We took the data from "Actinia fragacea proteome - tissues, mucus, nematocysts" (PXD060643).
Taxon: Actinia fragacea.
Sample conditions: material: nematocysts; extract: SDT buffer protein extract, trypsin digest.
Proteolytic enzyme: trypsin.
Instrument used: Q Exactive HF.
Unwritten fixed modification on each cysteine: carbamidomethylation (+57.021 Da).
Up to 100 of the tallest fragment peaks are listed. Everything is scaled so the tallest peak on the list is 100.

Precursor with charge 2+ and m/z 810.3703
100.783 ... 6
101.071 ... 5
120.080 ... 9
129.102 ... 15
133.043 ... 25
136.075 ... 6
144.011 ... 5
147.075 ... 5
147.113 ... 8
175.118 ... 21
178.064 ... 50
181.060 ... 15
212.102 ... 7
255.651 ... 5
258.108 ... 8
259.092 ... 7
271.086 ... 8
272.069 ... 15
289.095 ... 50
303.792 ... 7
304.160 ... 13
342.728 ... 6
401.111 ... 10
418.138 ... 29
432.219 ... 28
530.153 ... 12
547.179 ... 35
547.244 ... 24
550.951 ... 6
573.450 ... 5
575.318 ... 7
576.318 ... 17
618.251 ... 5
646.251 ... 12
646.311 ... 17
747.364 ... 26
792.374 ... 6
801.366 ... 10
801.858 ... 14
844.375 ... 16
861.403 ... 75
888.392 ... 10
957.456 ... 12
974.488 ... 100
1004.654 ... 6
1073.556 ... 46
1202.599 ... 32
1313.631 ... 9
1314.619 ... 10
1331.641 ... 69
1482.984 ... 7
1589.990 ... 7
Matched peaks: {"y1": 175.118, "y2": 304.160, "y3": 432.219, "y4": 547.244, "y5": 646.311, "y6": 747.364, "y7": 861.403, "y8": 974.488, "y9": 1073.556, "y10": 1202.599, "y11": 1331.641, "b2": 289.095, "b3": 418.138, "b4": 547.179, "b5": 646.251, "y7-NH3": 844.375, "y8-NH3": 957.456, "y11-H2O": 1313.631, "y11-NH3": 1314.619, "b2-H2O": 271.086, "b2-NH3": 272.069, "b3-NH3": 401.111, "b4-NH3": 530.153, "a1": 133.043, "a5": 618.251, "p-H2O^2": 801.366, "p-NH3^2": 801.858, "QE internal": 258.108, "EE internal": 259.092, "Q immonium": 101.071}
Best match: CQEEVLNTVDQER 0.99
Mods: only the fixed ones
Elemental formula: C64H106N20O27S
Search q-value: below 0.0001
Neutral mass: 1618.726 Da
Residues whose order the peaks leave open: C1-Q2